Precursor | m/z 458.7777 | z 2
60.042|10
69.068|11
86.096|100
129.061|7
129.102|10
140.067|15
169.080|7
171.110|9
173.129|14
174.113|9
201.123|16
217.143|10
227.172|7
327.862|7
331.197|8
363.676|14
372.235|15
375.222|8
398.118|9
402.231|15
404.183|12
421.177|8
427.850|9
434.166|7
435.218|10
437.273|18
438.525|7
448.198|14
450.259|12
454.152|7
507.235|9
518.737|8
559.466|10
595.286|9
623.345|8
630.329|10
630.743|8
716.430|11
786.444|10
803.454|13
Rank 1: none found
Measured neutral mass: 915.541 Da

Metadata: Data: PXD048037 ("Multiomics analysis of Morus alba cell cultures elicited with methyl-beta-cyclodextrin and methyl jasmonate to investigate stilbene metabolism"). The sample under study is from Morus alba. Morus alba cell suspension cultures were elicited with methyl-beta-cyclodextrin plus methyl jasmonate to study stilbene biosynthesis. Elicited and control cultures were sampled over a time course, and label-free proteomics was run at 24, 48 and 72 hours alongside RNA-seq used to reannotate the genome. Sample conditions: material: suspension culture cells; extract: total protein, phenol extraction, tryptic digest. Peptides were generated by digestion with trypsin. Acquisition: CID on 6550 iFunnel Q-TOF LC/MS.